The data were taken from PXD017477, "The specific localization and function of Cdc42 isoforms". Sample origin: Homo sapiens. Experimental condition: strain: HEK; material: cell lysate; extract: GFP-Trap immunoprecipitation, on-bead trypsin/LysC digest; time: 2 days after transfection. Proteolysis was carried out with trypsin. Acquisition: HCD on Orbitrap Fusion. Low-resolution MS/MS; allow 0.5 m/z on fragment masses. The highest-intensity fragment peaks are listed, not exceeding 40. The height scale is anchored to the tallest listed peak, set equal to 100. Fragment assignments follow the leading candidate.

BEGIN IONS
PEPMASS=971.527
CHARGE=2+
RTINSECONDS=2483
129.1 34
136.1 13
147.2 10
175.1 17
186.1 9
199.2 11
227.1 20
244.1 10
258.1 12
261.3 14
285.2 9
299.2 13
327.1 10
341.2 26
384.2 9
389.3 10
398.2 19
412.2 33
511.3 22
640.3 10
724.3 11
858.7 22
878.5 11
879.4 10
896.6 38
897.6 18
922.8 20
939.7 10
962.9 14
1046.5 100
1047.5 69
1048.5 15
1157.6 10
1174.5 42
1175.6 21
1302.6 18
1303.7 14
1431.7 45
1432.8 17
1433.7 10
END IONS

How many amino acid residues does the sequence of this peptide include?
17 residues in total.

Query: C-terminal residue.
R = arginine.

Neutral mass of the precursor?
First m/z − 1.00728, then × 2: 1941.039 Da.

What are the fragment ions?
175.1  y1
199.2  a2
227.1  b2
341.2  b3
384.2  a4
412.2  b4
511.3  b5
640.3  b6
858.7  y15++
878.5  b8-H2O
896.6  b8
897.6  b8 M+1
1046.5  y9
1047.5  y9 M+1
1157.6  y10-NH3
1174.5  y10
1175.6  y10 M+1
1302.6  y11
1303.7  y11 M+1
1431.7  y12
1432.8  y12 M+1

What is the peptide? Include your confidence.
IINAVEKQPLSSNMIER
Posterior probability: 99%
Not ruled out: none

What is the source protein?
DNA polymerase epsilon subunit 2 (POLE2, P56282), residues 48 to 64.

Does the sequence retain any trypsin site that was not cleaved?
Yes, 1; the enzyme did not cut after K7.